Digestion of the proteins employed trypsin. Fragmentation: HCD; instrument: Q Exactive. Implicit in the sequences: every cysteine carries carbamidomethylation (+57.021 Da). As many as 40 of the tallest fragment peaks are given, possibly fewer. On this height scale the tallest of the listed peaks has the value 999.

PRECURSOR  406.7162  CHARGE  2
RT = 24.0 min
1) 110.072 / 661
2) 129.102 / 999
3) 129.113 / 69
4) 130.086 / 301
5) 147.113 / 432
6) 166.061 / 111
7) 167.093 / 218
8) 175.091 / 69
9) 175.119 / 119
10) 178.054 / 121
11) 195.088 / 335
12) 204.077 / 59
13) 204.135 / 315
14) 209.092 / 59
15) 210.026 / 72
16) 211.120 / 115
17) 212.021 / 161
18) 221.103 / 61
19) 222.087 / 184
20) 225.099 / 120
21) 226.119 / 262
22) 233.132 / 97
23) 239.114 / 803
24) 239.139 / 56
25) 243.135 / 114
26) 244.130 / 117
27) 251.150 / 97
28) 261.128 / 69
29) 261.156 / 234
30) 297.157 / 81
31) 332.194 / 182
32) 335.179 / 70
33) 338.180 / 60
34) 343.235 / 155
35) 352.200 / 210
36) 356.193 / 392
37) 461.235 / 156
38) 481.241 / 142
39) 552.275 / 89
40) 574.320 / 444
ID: THLEANK - 0.99
Calculated mass: 811.4188 Da; Mass error: -1.2 ppm; Explained intensity: 66%; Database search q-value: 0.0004; Neutral mass: 811.418 Da; Order not fixed by the main ion series: none
Marked peaks: 129.102 (y1-H2O), 239.114 (b2), 110.072 (Imm-H), 574.320 (y5), 147.113 (y1), 356.193 (y6++), 130.086 (y1-NH3), 261.156 (y2), 352.200 (b3), 332.194 (y3), 461.235 (y4), 481.241 (b4), 244.130 (y2-NH3), 211.120 (a2), 243.135 (int LE), 251.150 (int HL), 552.275 (b5), 221.103 (b2-H2O)